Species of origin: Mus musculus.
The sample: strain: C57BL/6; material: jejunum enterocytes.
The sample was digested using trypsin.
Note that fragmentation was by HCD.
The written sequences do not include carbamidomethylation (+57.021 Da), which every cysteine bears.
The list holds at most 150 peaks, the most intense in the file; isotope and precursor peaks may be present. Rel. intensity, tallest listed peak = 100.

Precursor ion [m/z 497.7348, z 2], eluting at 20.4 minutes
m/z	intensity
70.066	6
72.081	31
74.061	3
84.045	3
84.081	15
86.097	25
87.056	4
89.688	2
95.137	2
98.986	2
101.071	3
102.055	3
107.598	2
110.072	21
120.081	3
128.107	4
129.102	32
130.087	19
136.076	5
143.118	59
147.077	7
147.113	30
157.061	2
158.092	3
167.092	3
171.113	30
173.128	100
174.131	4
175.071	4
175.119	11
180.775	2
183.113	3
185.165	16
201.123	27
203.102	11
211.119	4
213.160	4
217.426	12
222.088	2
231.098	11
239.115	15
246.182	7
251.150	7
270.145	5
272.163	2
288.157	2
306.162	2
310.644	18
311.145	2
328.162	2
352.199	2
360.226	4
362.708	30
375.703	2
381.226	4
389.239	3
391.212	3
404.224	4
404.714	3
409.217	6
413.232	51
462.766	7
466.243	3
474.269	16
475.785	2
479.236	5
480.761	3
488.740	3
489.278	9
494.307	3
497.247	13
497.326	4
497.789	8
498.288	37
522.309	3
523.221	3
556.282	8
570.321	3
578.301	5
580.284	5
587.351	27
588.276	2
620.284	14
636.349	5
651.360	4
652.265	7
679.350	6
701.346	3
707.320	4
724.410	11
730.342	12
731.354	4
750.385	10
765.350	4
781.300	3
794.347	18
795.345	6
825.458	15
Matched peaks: 70.07 -> immonium P | 86.10 -> immonium L/I | 87.06 -> immonium N | 158.09 -> y1-NH3 | 173.13 -> a2 | 174.13 -> a2 isotope | 175.12 -> y1 | 183.11 -> b2-H2O | 201.12 -> b2 | 270.15 -> b3-H2O | 288.16 -> b3 | 310.64 -> y5²⁺ | 311.15 -> y5²⁺ isotope | 523.22 -> y4 | 556.28 -> y5-CH4SO | 620.28 -> y5 | 707.32 -> y6 | 794.35 -> y7 | 795.35 -> y7 isotope
Potential peptides:
1. SISSPSM(ox)NR - near certain, 99%
Elemental formula: C38H67N13O16S
Monoisotopic mass: 993.4549 Da
Precursor mass error: +0.1 ppm
Matched intensity: 26%
Cleavages seen: 5 of 8
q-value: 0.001
Protein: Kinesin family member 13B (Kif13b, A0A286YCV9)
Neutral mass: 993.455 Da
Residues whose order the peaks leave open: S1-I2, S6-N8
Probable second peptide in the scan: AVTHLNNVK, charge 2, m/z 498.29; its peaks: 147.11 -> y1 | 171.11 -> b2 | 246.18 -> y2 | 272.16 -> b3 | 360.23 -> y3 | 409.22 -> b4 | 474.27 -> y4 | 587.35 -> y5 | 636.35 -> b6 | 724.41 -> y6 | 750.39 -> b7 | 825.46 -> y7